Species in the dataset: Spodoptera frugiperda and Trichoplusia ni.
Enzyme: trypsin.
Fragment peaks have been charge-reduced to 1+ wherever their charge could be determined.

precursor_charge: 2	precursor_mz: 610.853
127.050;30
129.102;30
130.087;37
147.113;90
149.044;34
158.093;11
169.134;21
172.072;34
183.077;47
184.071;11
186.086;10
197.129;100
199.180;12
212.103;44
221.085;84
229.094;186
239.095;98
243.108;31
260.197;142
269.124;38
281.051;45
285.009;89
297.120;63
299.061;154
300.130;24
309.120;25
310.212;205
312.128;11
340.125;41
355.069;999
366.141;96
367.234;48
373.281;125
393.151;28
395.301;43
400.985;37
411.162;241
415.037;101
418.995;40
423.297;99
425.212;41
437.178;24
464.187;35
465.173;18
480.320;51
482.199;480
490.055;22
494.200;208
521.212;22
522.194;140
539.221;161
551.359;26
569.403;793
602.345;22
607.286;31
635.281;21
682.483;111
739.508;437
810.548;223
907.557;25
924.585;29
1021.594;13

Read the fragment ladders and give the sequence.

A neutral mass of 1219.691 Da follows from the precursor at m/z 610.853 with charge 2+.

y series, reading in from the C-terminus, initial value water plus a proton (19.018):
y1 147.113: +128.095 = K
y2 260.197: +113.084 = L/I
y3 373.281: +113.084 = L/I
y5 569.403: +196.122 = a gap that may be P + V (this step gives no order)
y6 682.483: +113.080 = L/I
y7 739.508: +57.025 = G
y8 810.548: +71.040 = A
y9 924.585: +114.037 = N
Delta mass, final y ion to intact peptide (MH+): 296.11 = a gap of unknown composition

Reading from the N-terminal end, the b series starts at a proton (1.007):
b(n) 183.077: +182.070 = a gap of unknown composition
b(n) 297.120: +114.043 = a gap consistent with N, or G + G
b(n) 411.162: +114.042 = N
b(n) 482.199: +71.037 = A
b(n) 539.221: +57.022 = G

That gives <gap 182.070><gap 114.043>NAGL<gap 196.122>LLK; these steps do not settle the rest. I and L are not distinguished.

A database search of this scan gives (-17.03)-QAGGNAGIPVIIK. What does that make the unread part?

182.070 Da is (-17.03)-QA, whose residues add up to 182.069.
114.043 Da is GG, whose residues add up to 114.043.
196.122 Da is PV, whose residues add up to 196.121.
Peptide mass: 1219.692 Da (calculated).

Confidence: 99%
Identified fragments:
ion	m/z
y1-H2O	129.102
y1-NH3	130.087
y1	147.113
int NA-CO	158.093
int PV-CO	169.134
int GN	172.072
b2	183.077
int NA	186.086
int PV	197.129
a3	212.103
int GGN	229.094
int GNA	243.108
y2	260.197
a4	269.124
b4	297.120
int AGGN	300.130
int IPV	310.212
int GIPV	367.234
y3	373.281
b5-H2O	393.151
b5	411.162
int IPVI	423.297
b6-H2O	464.187
b6-NH3	465.173
b6	482.199
b7-H2O	521.212
b7-NH3	522.194
b7	539.221
y5	569.403
precursor-NH3 2+	602.345
b8-NH3	635.281
y6	682.483
y7	739.508
y8	810.548
y9-NH3	907.557
y9	924.585